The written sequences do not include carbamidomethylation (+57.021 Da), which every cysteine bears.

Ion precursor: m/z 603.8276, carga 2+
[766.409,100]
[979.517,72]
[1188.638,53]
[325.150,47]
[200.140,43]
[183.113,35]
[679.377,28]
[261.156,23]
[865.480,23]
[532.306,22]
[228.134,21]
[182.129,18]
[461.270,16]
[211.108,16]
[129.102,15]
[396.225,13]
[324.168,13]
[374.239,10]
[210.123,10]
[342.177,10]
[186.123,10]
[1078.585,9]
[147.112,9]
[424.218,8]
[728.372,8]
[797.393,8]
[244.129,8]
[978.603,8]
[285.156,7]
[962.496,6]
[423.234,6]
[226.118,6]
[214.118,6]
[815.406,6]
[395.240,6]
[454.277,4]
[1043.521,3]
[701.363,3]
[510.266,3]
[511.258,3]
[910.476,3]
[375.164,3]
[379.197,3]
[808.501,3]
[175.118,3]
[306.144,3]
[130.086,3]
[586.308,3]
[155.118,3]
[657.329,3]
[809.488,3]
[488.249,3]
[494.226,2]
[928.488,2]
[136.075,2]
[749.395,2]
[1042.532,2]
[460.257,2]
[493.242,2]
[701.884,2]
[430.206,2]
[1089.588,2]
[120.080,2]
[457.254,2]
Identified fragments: 120.080 (immonium F); 129.102 (y1-18); 130.086 (y1-17); 147.112 (y1); 186.123 (internal VN-28); 200.140 (a2); 210.123 (b2-18); 211.108 (b2-17); 214.118 (internal VN); 228.134 (b2); 244.129 (y2-17); 261.156 (y2); 306.144 (internal SFA); 324.168 (b3-18); 325.150 (b3-17); 342.177 (b3); 374.239 (y3); 423.234 (b4-18); 424.218 (b4-17); 461.270 (y4); 510.266 (b5-18); 532.306 (y5); 657.329 (b6-18); 679.377 (y6); 728.372 (b7-18); 766.409 (y7); 815.406 (b8-18); 865.480 (y8); 928.488 (b9-18); 962.496 (y9-17); 979.517 (y9); 1042.532 (b10-18); 1043.521 (b10-17); 1078.585 (y10)
Shortlist:
- QVNVSFASLNK (very strong)
Chemical formula: C53H87N15O17
Theoretical neutral mass: 1205.6404 Da
Intensity explained: 73%
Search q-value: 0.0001
Stretches of unproven order: none

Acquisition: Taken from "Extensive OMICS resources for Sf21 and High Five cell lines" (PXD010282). Species in the dataset: Spodoptera frugiperda and Trichoplusia ni. Peptides were produced with trypsin as the protease. The software merged each recognised isotope cluster into one peak at charge 1.